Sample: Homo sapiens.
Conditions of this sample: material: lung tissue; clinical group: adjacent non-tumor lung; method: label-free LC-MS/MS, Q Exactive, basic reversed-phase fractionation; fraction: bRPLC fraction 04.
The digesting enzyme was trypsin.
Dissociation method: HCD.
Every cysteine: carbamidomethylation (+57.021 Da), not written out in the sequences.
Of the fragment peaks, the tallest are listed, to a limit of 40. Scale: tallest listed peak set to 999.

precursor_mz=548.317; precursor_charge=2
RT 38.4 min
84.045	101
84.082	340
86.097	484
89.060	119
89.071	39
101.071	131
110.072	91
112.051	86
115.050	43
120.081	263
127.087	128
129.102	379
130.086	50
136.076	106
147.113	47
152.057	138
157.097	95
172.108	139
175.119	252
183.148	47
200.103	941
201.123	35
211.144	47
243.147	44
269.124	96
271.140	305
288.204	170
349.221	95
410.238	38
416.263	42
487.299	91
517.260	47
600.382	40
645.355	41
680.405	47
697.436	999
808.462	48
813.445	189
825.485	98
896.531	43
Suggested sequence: [Carbamyl]-GVAQPLAQLR (high)
Elemental formula: C47H82N16O14; Intensity explained: 63%; Protein: Smoothelin (SMTN, P53814); Residues: 399-408; Observed mass: 1094.619 Da; Order not fixed by the main ion series: G1-V2
Fragment annotation:
84.045	101 (Q-NH3 immonium)
84.082	340 (unassigned)
86.097	484 (L/I immonium)
89.060	119 (unassigned)
89.071	39 (unassigned)
101.071	131 (Q immonium)
110.072	91 (unassigned)
112.051	86 (unassigned)
115.050	43 (unassigned)
120.081	263 (unassigned)
127.087	128 (unassigned)
129.102	379 (unassigned)
130.086	50 (unassigned)
136.076	106 (unassigned)
147.113	47 (unassigned)
152.057	138 (unassigned)
157.097	95 (unassigned)
172.108	139 (a(2))
175.119	252 (y(1))
183.148	47 (internal PL-CO)
200.103	941 (b(2))
201.123	35 (unassigned)
211.144	47 (internal PL)
243.147	44 (a(3))
269.124	96 (unassigned)
271.140	305 (b(3))
288.204	170 (y(2))
349.221	95 (y(6)^2+)
410.238	38 (internal AQPL)
416.263	42 (y(3))
487.299	91 (y(4))
517.260	47 (unassigned)
600.382	40 (y(5))
645.355	41 (unassigned)
680.405	47 (y(6)-NH3)
697.436	999 (y(6))
808.462	48 (y(7)-NH3)
813.445	189 (unassigned)
825.485	98 (unassigned)
896.531	43 (y(8))